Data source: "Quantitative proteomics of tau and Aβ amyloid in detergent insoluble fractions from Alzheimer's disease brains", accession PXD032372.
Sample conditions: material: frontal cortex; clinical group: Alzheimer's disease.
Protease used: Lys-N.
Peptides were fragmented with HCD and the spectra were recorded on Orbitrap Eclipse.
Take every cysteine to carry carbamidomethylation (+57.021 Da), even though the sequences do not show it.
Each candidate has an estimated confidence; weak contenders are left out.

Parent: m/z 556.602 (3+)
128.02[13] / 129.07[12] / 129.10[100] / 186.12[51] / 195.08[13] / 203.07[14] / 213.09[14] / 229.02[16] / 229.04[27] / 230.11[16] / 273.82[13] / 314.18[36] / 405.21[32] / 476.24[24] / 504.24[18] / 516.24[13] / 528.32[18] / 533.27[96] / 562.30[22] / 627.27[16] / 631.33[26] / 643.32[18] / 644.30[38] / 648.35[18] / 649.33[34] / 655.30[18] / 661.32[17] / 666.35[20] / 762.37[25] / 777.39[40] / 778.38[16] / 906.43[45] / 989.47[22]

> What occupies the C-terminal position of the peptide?
Residue: serine (S).

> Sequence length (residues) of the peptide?
Number of residues: 16.

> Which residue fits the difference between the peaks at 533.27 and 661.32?
The distance between the peaks is 128.05, which fits the residue mass of glutamine (Q), 128.06.

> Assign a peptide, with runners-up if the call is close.
1. KANFTSQETQGAGKNS, 0.99

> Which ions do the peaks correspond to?
533.27 → y6
186.12 → internal GK
906.43 → b8
777.39 → b7
644.30 → y7-NH3
314.18 → b3
649.33 → b6
405.21 → y4
631.33 → b6-H2O
762.37 → y8
476.24 → y5
562.30 → b5
989.47 → b9-H2O
643.32 → y7-H2O
504.24 → b9++
661.32 → y7
230.11 → y5-NH3++
203.07 → y2-NH3
516.24 → y6-NH3
129.07 → internal GA

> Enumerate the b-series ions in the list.
b3, b5, b6, b7, b8 and b9.

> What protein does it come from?
Breast carcinoma-amplified sequence 1 (BCAS1, O75363), residues 325 to 340.

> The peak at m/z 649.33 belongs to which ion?
The ion b6 gives the peak at m/z 649.33; it corresponds to the first 6 residues (KANFTS), charge 1+.